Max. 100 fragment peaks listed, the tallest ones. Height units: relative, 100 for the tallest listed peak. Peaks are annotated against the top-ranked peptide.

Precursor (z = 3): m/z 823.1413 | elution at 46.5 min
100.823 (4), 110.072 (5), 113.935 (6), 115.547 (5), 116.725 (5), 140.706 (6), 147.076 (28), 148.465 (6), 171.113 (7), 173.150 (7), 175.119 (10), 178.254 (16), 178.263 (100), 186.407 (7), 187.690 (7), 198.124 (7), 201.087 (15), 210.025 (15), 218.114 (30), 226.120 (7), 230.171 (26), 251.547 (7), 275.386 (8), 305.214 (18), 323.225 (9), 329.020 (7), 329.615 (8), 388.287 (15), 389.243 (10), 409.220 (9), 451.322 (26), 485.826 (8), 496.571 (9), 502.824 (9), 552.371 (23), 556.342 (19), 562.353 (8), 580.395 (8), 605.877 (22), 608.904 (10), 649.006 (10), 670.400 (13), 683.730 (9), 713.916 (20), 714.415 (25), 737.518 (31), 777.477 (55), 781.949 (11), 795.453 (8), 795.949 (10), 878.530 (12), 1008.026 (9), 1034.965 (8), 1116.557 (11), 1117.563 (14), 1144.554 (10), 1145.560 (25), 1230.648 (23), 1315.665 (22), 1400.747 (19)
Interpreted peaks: 451.322 = y1 +K(tmtpro) | 552.371 = y2 +T | 777.477 = y4 +PQ | 389.243 = y4²⁺ | 878.530 = y5 +T | 737.518 = b1 +(tmtpro)-K(tmtpro) | 556.342 = b4²⁺ +PYN | 605.877 = b5²⁺ +V | 670.400 = b6²⁺ +E | 713.916 = b7²⁺ +S | 795.453 = b8²⁺ +Y | 305.214 = tag ion | 714.415 = b7²⁺ 13C | 795.949 = b8²⁺ 13C
Proposed peptide: (tmtpro)-K(tmtpro)PYNVESYTPQTK(tmtpro) (99%)
Modifications: a TMTpro tag on the N-terminus, a TMTpro tag on K1 and a TMTpro tag on K13
Precursor mass error: +3.3 ppm
Share of listed intensity explained: 32%
Bonds covered: 9 of 12
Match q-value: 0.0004
Taxon: Mus musculus
Neutral mass: 2466.402 Da
Order not shown by the fragments: P2-N4, P10-Q11

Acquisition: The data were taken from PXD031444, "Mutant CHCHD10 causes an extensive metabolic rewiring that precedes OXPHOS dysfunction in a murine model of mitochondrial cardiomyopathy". Derived from Mus musculus. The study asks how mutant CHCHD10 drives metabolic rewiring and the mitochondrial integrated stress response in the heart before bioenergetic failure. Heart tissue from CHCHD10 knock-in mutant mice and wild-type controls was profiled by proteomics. The protease here was trypsin. Mass spectrometer: Orbitrap Fusion Lumos. Fragmentation method: HCD.